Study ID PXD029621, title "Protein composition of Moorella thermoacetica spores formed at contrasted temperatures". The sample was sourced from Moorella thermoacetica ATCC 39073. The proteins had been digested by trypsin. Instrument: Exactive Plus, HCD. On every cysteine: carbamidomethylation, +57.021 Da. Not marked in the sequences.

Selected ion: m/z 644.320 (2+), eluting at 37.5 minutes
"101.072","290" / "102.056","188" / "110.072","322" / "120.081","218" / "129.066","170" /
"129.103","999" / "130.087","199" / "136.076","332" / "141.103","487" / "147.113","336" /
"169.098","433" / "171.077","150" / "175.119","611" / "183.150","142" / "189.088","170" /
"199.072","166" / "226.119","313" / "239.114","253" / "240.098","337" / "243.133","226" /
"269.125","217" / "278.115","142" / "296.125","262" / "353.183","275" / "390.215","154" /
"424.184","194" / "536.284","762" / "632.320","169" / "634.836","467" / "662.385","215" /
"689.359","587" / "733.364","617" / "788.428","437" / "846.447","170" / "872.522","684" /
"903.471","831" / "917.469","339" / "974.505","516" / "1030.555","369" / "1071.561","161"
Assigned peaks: 147.11 y1 +K; 390.22 y3 +GW; 632.32 y5 +NQ; 733.36 y6 +T; 846.45 y7 +L; 903.47 y8 +G; 974.51 y9 +A; 1071.56 y10 +P; 536.28 y10^2+; 129.10 y1-H2O; 130.09 y1-NH3; 199.07 b2-H2O; 296.13 b3-H2O; 424.18 b5-H2O; 102.06 a1; 189.09 a2; 226.12 int(PAG); 101.07 imm(Q)
Match: ESPAGLTNQGWK [high]
Modified residues: none; Formula: C56H86N16O19; Cleavages seen: 8 of 11; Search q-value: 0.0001; Precursor neutral mass: 1286.625 Da